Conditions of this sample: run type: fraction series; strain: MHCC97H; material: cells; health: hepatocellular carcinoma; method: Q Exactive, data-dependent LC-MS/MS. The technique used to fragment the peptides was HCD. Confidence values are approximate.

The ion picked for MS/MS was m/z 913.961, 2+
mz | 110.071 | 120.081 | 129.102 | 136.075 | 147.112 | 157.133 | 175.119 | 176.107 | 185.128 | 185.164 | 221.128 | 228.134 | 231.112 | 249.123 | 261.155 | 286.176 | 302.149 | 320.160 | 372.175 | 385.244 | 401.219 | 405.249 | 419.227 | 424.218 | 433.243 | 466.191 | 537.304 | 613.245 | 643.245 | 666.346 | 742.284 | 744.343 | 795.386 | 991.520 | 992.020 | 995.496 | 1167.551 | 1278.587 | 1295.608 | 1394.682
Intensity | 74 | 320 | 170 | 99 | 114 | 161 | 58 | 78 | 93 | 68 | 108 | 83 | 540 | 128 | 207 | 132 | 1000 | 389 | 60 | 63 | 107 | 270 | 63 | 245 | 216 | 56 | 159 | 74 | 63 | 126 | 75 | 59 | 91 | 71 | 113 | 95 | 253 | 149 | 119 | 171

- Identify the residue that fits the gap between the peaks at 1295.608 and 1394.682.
  The separation is 99.074, consistent with valine (V) at residue mass 99.068.

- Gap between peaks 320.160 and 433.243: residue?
  gap=113.083; residue=leucine or isoleucine (L/I); residue mass=113.084

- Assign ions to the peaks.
  147.112 y1 +K
261.155 y2 +N
424.218 y3 +Y
537.304 y4 +I
666.346 y5 +E
795.386 y6 +E
995.496 y8 +SL
1167.551 y10 +GD
1295.608 y11 +Q
1394.682 y12 +V
249.123 b2 +FT
320.160 b3 +A
433.243 b4 +I
129.102 y1-18
1278.587 y11-17
231.112 b2-18
302.149 b3-18
221.128 a2
405.249 a4
157.133 int AI-28
185.128 int AI
228.134 int VQ
286.176 int TAI
372.175 int LEE
385.244 int TAIV
120.081 imm F
136.075 imm Y

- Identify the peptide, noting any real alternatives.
  FTAIVQGDSLEEIYNK (prob. 99%)

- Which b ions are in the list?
  b2, b3 and b4.

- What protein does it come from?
  Disks large homolog 3 (DLG3, Q92796), residues 781 to 796.

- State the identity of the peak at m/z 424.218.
  It is y3 at m/z 424.218: the last 3 residues (YNK), charge 1+.

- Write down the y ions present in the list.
  y1, y2, y3, y4, y5, y6, y8, y10, y11 and y12.